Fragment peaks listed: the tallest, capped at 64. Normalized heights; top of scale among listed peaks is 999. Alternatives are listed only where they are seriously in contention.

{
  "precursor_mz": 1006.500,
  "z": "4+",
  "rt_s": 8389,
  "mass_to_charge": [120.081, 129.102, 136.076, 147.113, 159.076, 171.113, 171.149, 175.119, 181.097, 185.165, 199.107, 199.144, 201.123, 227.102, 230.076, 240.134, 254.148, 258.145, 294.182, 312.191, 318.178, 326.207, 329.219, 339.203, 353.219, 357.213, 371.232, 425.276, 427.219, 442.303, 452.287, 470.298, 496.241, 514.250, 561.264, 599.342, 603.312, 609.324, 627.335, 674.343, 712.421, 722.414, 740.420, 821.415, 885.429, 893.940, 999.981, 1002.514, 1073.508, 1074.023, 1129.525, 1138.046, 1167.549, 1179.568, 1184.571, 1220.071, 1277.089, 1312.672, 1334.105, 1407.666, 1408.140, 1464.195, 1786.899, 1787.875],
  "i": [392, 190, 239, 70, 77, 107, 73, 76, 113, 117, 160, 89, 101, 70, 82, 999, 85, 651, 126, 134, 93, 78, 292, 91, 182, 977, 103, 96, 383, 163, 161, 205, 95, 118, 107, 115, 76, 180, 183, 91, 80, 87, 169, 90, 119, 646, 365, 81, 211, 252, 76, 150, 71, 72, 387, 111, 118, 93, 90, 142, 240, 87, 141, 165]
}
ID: GTVVIPTLDSLLFDNYEFPDPETFKPEHFLNENGK, probability 99%
Molecular formula: C186H272N42O58
Matched intensity: 78%
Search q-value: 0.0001
Measured neutral mass: 4021.971 Da
Fragment assignments:
* 120.081 = imm(F)
* 129.102 = y_1-H2O
* 136.076 = imm(Y)
* 147.113 = y_1
* 159.076 = b_2
* 171.113 = int(PT-CO)
* 171.149 = int(VV-CO)
* 181.097 = int(PT-H2O)
* 199.107 = int(PT)
* 199.144 = int(VV)
* 201.123 = int(TV)
* 227.102 = int(PE)
* 230.076 = int(DN)
* 240.134 = b_3-H2O
* 258.145 = b_3
* 294.182 = int(IPT-H2O)
* 312.191 = int(IPT)
* 318.178 = y_3
* 329.219 = a_4
* 339.203 = b_4-H2O
* 357.213 = b_4
* 425.276 = int(IPTL)
* 427.219 = int(PTLD)
* 442.303 = a_5
* 452.287 = b_5-H2O
* 470.298 = b_5
* 514.250 = int(PTLDS)
* 561.264 = y_5
* 603.312 = int(PETFK)
* 627.335 = int(PTLDSL)
* 674.343 = y_6
* 821.415 = y_7
* 885.429 = y_15-NH3++
* 893.940 = y_15++
* 999.981 = y_17++
* 1073.508 = y_18++
* 1129.525 = y_19-NH3++
* 1138.046 = y_19++
* 1167.549 = y_10-NH3
* 1184.571 = y_10
* 1312.672 = y_11
* 1334.105 = y_22++
* 1464.195 = y_24++
* 1786.899 = y_15

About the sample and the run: The origin of the sample is Mus musculus. Enzyme used for proteolysis: trypsin.